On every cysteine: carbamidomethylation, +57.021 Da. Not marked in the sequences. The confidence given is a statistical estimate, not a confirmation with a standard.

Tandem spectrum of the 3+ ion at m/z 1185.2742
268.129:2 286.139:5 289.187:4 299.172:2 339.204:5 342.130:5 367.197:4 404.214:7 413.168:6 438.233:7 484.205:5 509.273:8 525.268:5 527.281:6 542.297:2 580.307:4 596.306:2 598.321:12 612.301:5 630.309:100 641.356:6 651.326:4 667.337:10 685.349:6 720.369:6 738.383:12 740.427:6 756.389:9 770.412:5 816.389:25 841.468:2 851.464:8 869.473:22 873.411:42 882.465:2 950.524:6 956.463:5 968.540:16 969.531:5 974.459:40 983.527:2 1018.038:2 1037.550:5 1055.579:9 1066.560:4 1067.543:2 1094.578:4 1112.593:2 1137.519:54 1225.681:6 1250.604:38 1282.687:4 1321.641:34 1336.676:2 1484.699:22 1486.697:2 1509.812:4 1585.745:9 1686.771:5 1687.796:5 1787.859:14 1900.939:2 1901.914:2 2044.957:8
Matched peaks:
y3 +AAK	289.187
y4 +D	404.214
y6 +PE	630.309
y7 +W	816.389
y8 +G	873.411
y9 +T	974.459
y10 +Y	1137.519
y11 +L	1250.604
y12 +A	1321.641
y13 +Y	1484.699
y14 +T	1585.745
y16 +TT	1787.859
y17 +I	1900.939
b3 +EVG	286.139
b6 +VAA	527.281
b7 +A	598.321
b8 +S	685.349
b9 +A	756.389
b10 +L	869.473
b11 +V	968.540
b12 +S	1055.579
b13 +G	1112.593
b14 +L	1225.681
b15 +G	1282.687
b17 +NL	1509.812
y6-18	612.301
b3-18	268.129
b4-18	367.197
b5-18	438.233
b6-18	509.273
b7-18	580.307
b8-18	667.337
b9-18	738.383
b10-18	851.464
b11-18	950.524
b12-18	1037.550
b13-18	1094.578
internal GVAA	299.172
internal PED	342.130
internal PEDA	413.168
internal PEDAA	484.205
What it could be:
1) EVGVAAASALVSGLGNLGSITTTYALYTGWPEDAAK: 0.99
Modifications: none
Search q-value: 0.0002
Order not fixed by the main ion series: E1-G3, V4-A6, N16-L17, G18-S19, P31-E32, A34-K36

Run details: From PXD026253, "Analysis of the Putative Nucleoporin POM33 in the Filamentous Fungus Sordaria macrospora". The biological material was derived from Sordaria macrospora. Digestion enzyme: trypsin. Measurements were performed with Q Exactive HF as the instrument. Charge deconvolution was applied to those fragments whose charge was readable.